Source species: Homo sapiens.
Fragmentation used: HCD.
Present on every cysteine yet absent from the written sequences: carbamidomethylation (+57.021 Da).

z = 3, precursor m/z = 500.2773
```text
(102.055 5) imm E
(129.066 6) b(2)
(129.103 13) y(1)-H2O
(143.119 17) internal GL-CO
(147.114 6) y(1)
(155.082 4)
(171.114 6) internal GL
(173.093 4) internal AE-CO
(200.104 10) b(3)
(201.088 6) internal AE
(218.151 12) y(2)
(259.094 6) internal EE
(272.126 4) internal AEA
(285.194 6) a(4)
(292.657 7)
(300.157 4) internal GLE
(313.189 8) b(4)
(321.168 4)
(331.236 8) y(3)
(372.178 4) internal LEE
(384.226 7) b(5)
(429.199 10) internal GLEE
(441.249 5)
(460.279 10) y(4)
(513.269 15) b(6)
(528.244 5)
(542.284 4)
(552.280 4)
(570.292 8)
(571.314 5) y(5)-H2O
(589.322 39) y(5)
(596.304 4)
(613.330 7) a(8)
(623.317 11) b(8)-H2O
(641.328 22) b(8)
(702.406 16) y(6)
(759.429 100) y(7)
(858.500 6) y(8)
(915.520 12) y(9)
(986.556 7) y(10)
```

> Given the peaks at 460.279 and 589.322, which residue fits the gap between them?
The two peaks differ by 129.043; this matches glutamate (E), residue mass 129.043.

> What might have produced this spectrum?
AGALAEAGVGLEEIAK
ID confidence: firm